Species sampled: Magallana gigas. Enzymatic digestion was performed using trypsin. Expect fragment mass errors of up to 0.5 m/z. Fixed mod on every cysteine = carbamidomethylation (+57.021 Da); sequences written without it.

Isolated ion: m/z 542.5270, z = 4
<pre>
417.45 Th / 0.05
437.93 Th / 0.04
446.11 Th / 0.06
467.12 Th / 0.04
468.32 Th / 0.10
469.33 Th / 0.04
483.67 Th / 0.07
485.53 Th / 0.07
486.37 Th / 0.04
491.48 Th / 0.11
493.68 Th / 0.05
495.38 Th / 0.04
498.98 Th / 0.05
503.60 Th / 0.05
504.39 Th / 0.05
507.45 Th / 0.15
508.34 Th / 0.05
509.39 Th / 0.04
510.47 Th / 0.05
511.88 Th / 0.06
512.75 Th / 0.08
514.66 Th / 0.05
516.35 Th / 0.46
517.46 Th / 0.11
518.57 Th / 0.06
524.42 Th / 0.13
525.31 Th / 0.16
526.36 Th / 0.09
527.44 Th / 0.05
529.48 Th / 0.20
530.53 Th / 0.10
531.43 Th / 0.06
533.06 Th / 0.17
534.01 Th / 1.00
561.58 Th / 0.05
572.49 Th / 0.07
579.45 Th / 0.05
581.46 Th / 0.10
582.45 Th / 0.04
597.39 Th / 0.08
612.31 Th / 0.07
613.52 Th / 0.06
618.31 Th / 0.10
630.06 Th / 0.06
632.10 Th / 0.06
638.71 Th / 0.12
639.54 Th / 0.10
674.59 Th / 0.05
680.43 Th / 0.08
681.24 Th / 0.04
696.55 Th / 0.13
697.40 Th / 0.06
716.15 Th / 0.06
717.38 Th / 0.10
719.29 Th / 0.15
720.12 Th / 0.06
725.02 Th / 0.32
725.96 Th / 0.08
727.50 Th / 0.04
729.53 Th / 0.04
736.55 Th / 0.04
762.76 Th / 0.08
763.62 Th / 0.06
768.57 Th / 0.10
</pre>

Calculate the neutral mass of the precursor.
2166.079 Da, calculated as (m/z − 1.00728) × 4.

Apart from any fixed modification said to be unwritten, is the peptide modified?
Nope.

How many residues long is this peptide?
Length: 20 residues.

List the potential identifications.
  KKLDFSGDDQTVHVAGGQHK (99%)

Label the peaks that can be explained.
468.32 = b4-NH3; 581.46 = y11(2+); 597.39 = y6; 618.31 = b11(2+); 696.55 = y7 or y13(2+); 719.29 = b6; 720.12 = b6 M+1; 725.02 = y14(2+); 768.57 = y15(2+)

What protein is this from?
Uncharacterized protein (CGI_10028468, K1S2Y0), residues 68 to 87; it is shared, with other genes numbering 1.

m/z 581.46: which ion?
mz=581.46; ion=y11(2+); description=the last 11 residues (QTVHVAGGQHK), charge 2+

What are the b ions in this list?
b6 and b11.

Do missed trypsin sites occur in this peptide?
2 found, after K1 and K2.